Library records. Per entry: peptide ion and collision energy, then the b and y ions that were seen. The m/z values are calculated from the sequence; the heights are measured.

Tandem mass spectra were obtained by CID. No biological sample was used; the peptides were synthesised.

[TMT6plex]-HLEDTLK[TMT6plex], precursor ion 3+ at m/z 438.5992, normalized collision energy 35
240.660	20	b(2) 2+
245.184	40	y(2) 2+
295.707	30	y(3) 2+
305.182	370	b(3) 2+
353.221	30	y(4) 2+
362.695	470	b(4) 2+
367.229	130	b(1)
376.276	999	y(1)
413.219	739	b(5) 2+
417.742	90	y(5) 2+
469.761	170	b(6) 2+
474.284	20	y(6) 2+
480.313	110	b(2)
489.360	400	y(2)
590.407	120	y(3)
609.356	110	b(3)
705.434	130	y(4)
724.383	70	b(4)
825.430	80	b(5)

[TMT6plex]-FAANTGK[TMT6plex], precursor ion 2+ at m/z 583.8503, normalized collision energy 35
360.216	20	y(5) 2+
376.276	380	y(1)
377.239	659	b(1)
433.297	450	y(2)
448.276	589	b(2)
519.313	579	b(3)
534.345	480	y(3)
633.356	360	b(4)
648.388	599	y(4)
719.425	669	y(5)
734.403	250	b(5)
790.462	999	y(6)
791.425	310	b(6)

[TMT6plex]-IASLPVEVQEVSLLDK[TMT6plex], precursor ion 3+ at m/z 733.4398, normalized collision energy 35
343.254	435	b(1)
376.276	467	y(1)
414.291	16	b(2)
491.303	999	y(2)
501.323	16	b(3)
516.811	16	y(7) 2+
580.840	16	y(8) 2+
604.387	853	y(3)
614.407	161	b(4)
630.374	32	y(9) 2+
694.895	32	y(10) 2+
711.460	32	b(5)
717.471	161	y(4)
804.503	209	y(5)
810.529	48	b(6)
903.571	64	y(6)
928.533	209	y(15) 2+
939.571	81	b(7)
1032.614	16	y(7)
1038.640	113	b(8)
1166.698	48	b(9)